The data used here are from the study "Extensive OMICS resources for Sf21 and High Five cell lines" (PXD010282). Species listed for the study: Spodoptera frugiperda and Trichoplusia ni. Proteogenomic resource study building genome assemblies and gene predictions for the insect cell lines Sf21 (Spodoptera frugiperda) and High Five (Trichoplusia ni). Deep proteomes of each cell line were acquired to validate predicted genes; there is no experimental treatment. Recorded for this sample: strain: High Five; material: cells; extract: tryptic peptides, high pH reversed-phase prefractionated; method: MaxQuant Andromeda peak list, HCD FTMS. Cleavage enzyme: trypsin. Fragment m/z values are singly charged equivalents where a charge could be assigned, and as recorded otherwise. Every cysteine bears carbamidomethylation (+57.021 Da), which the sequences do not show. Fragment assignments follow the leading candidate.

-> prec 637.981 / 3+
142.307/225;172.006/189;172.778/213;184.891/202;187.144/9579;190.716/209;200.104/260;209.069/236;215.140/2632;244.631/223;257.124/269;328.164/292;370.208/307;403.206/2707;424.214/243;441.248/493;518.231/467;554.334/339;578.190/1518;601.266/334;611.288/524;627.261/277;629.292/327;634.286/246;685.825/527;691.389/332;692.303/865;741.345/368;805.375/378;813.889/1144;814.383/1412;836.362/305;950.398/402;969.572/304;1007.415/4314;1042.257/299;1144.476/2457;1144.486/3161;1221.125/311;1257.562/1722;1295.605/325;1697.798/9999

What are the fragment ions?
mz,ion
403.206,y4
518.231,y5
692.303,y7
836.362,y9
950.398,y10
1007.415,y11
1144.476,y12
1257.562,y13
629.292,y13 2+
685.825,y14 2+
813.889,y17 2+
1697.798,y18
215.140,b2
741.345,y15-NH3 2+
805.375,y17-NH3 2+
187.144,a2
200.104,int AQ
257.124,int GAQ
328.164,int AGAQ
370.208,int GAQL

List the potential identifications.
1. TLAGAQLIHGNGSSSN[Deamidated]GGNR (near certain)